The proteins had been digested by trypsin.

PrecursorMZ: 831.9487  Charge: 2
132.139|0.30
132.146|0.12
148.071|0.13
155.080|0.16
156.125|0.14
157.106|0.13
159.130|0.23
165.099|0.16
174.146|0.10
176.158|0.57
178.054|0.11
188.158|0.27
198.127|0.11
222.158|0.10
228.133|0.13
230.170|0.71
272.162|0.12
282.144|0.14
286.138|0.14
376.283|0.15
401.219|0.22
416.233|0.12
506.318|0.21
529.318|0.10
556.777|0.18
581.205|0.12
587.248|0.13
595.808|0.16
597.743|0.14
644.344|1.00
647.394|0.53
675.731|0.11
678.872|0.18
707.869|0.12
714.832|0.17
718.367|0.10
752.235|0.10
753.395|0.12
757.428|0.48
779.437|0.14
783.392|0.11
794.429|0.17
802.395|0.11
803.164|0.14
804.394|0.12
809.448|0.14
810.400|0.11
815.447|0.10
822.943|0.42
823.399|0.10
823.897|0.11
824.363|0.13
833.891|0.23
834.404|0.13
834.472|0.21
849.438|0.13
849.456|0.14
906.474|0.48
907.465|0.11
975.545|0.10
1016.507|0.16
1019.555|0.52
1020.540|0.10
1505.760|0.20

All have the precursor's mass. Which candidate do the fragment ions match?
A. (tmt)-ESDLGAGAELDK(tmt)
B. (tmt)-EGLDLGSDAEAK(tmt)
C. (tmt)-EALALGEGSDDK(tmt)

Answer: B, (tmt)-EGLDLGSDAEAK(tmt).

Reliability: confident
Peak annotations: {"intact tag": 230.170, "internal-GLD": 286.138, "b2": 416.233, "b3": 529.318, "b4": 644.344, "y4": 647.394, "b5": 757.428, "precursor-18^2": 822.943, "y6": 849.456, "y7": 906.474, "b8": 1016.507, "y8": 1019.555}